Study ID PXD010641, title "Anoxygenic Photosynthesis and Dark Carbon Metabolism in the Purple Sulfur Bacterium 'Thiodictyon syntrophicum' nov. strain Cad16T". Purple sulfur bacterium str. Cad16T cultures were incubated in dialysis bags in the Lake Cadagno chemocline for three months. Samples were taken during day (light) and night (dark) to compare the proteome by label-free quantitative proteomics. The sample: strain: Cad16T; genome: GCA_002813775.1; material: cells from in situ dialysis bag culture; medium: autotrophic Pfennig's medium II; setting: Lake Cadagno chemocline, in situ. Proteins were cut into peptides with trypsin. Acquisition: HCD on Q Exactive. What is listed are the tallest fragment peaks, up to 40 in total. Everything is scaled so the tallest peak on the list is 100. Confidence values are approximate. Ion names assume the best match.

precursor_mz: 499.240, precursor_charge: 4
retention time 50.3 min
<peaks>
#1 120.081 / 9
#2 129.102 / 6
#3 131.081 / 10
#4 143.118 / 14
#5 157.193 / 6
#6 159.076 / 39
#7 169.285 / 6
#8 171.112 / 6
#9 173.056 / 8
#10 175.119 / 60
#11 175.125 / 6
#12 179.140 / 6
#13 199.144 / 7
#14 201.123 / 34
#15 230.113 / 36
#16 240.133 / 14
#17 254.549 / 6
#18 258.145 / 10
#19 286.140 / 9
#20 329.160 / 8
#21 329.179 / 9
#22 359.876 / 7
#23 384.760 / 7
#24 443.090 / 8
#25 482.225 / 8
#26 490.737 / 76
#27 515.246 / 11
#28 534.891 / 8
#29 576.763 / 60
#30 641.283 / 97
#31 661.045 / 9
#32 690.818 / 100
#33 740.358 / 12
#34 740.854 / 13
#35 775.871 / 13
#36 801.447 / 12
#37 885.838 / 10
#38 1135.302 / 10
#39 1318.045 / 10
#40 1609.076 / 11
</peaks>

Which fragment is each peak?
| m/z | ion |
|---|---|
| 175.119 | y1 +R |
| 490.737 | y7(2+) |
| 576.763 | y9(2+) +GD |
| 641.283 | y10(2+) +E |
| 690.818 | y11(2+) +V |
| 740.358 | y12(2+) +V |
| 775.871 | y13(2+) +A |
| 173.056 | b2 +DG |
| 286.140 | b3 +I |
| 515.246 | b6 +SAA |
| 482.225 | y7-17(2+) |
| 258.145 | a3 |
| 131.081 | SA-28 internal |
| 143.118 | GI-28 internal |
| 159.076 | SA internal |
| 171.112 | GI internal |
| 199.144 | VV internal |
| 201.123 | IS internal |
| 230.113 | SAA internal |
| 329.179 | GISA internal |
| 120.081 | imm. F |
| 740.854 | y12(2+) iso1 |

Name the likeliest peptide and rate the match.
- DGISAAVVEGDSFHRYDR, probability 99%

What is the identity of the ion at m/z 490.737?
At m/z 490.737: y7(2+), corresponding to the last 7 residues (SFHRYDR), charge 2+.

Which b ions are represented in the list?
b2, b3 and b6.

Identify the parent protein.
Phosphoribulokinase (THSYN_17395, A0A2K8UAD2), residues 32 to 49.